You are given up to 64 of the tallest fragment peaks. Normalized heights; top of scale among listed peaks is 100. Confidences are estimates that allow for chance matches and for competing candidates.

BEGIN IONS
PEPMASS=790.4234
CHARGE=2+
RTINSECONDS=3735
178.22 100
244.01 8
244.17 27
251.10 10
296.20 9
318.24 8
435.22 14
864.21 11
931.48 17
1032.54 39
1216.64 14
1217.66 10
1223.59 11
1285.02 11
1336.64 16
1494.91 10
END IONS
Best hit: YSIAITWGGHHIPK, 99%
Mods: none; Matched intensity: 42%; Taxon: Homo sapiens; Precursor neutral mass: 1578.832 Da
Peak identities: y2 at 244.17 | y8 at 931.48 | y9 at 1032.54 | y11 at 1216.64 | b2 at 251.10 | b4 at 435.22 | b11 at 1223.59

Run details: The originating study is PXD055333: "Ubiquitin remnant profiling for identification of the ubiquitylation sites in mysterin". Origin (species): Homo sapiens. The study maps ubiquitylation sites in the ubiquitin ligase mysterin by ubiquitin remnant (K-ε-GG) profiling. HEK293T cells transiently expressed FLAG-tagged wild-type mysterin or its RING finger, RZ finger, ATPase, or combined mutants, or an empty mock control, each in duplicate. Conditions of this sample: strain: HEK293T; material: cells; genotype: mysterin RING finger and RZ finger mutant (H4014N/H4509A) overexpression; extract: K-ε-GG ubiquitin remnant peptide enrichment. Protease: trypsin. Spectra from Orbitrap Fusion Lumos, fragmentation method HCD.